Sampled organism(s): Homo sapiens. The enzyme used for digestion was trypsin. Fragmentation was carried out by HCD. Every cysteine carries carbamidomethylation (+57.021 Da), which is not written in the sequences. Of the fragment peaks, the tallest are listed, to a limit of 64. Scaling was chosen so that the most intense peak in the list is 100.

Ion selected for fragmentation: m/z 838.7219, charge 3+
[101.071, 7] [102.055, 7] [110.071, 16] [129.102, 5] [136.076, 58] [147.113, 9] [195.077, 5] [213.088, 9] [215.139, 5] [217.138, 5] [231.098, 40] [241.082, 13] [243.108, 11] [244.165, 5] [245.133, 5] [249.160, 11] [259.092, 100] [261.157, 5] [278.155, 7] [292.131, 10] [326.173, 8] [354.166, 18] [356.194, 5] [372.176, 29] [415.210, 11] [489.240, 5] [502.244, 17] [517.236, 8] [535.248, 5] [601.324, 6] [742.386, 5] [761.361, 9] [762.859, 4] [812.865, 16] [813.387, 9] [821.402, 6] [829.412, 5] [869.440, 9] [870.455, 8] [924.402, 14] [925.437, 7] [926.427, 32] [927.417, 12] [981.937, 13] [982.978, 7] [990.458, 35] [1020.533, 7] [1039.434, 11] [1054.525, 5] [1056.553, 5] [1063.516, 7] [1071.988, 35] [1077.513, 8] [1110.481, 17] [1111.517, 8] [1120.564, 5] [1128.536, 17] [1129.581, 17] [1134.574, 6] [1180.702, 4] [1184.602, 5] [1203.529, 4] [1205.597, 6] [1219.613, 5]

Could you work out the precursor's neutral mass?
2513.144 Da, found by subtracting 1.00728 from the m/z and multiplying the difference by 3.

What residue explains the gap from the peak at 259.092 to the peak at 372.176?
The match is leucine or isoleucine (L/I): gap 113.084, residue mass 113.084.

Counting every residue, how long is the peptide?
The peptide is 20 residues long.

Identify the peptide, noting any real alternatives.
EELYQNLTREQADYCVSHMK, probability 0.99

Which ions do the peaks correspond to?
mz,ion
147.113,y1
278.155,y2
415.210,y3
502.244,y4
924.402,y7
1039.434,y8
1110.481,y9
812.865,y13++
926.427,y15++
990.458,y16++
1071.988,y17++
1128.536,y18++
259.092,b2
372.176,b3
129.102,y1-H2O
243.108,y4-NH3++
981.937,y16-NH3++
241.082,b2-H2O
354.166,b3-H2O
517.236,b4-H2O
102.055,a1
231.098,a2
215.139,int LT
292.131,int YQ
356.194,int QNL
101.071,immonium Q
110.071,immonium H
136.076,immonium Y

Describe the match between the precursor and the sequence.
Computed m/z 838.7178, giving +4.9 ppm error.